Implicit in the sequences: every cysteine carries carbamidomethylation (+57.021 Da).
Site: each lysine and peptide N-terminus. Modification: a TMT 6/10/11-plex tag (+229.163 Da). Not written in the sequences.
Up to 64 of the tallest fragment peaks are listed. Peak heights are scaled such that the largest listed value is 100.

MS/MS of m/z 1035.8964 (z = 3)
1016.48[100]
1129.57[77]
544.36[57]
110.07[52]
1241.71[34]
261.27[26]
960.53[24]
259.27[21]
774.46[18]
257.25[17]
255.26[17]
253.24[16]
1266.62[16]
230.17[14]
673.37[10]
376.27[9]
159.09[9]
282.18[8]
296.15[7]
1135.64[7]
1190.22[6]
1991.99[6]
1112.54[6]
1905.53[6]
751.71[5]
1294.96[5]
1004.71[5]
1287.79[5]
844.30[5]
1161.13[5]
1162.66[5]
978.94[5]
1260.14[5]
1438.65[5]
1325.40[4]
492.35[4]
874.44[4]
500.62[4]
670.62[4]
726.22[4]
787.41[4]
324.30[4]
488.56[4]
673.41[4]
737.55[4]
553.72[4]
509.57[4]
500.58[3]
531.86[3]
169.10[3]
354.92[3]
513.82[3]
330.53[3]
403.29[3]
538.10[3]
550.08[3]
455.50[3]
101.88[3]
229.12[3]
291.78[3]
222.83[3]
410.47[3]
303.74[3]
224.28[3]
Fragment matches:
376.27	y1+
544.36	y3+
673.41	y4+
774.46	y5+
960.53	y6+
1241.71	y9+
673.37	b5+
787.41	b6+
1016.48	b8+
1129.57	b9+
1266.62	b10+
1112.54	b9-NH3+
874.44	b14-H2O++
169.10	PA internal
229.12	LD internal
282.18	PAI internal
110.07	imm(H)
159.09	imm(W)
230.17	intact tag
Suggested sequence: GTGLDNNDIHWVLTVPAIWTEPAK, probability 90%
Modified residues: only the fixed ones | Precursor error: -0.9 ppm | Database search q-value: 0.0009 | Protein match: Uncharacterized protein (MGAL_10B071818, A0A8B6D982) | Position in protein: 145-168 | Taxon: Mytilus galloprovincialis | Neutral mass: 3104.667 Da

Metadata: Organism of origin: Mytilus galloprovincialis. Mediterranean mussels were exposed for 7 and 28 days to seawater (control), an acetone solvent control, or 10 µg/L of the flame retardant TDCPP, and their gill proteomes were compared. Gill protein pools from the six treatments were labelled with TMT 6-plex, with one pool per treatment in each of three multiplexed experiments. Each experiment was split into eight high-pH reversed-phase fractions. The protease used was trypsin. Source instrument: LTQ Orbitrap Elite.